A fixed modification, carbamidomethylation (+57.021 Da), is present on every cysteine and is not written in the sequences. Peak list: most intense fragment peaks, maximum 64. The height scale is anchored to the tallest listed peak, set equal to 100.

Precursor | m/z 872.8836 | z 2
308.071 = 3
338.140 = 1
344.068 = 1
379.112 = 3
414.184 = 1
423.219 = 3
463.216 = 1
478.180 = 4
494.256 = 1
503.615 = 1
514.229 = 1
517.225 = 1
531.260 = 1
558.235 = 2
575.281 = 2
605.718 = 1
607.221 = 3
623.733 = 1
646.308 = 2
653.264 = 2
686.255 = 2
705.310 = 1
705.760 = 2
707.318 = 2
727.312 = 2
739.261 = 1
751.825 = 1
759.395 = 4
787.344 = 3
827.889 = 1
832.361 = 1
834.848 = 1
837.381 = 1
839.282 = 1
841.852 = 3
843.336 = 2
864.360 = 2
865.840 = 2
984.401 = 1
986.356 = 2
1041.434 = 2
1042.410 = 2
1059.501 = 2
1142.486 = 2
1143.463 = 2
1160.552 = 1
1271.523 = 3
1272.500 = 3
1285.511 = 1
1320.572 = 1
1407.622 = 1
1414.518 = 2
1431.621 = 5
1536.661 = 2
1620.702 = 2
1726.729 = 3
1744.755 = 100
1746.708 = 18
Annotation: y5 at 575.281, y6 at 646.308, y7 at 759.395, y10 at 1059.501, y11 at 1160.552, y12 at 1320.572, y13 at 1407.622, y14 at 1536.661, b3 at 338.140, b6 at 686.255, b9 at 986.356, b12 at 1285.511, precursor-NH3 2+ at 864.360, precursor at 1744.755
Sequence: HAESCTGQDLADLGDR [90%]
Theoretical neutral mass: 1743.7482 Da | Error: +2.5 ppm | Bond coverage: 9 of 15 | Order not fixed by the main ion series: H1-A2, G7-D9, L13-R16

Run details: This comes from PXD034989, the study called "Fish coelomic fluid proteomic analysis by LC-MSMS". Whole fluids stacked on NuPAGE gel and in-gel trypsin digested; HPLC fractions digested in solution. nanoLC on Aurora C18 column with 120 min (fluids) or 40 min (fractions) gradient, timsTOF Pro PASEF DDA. The proteins had been digested by trypsin. Instrument = timsTOF Pro.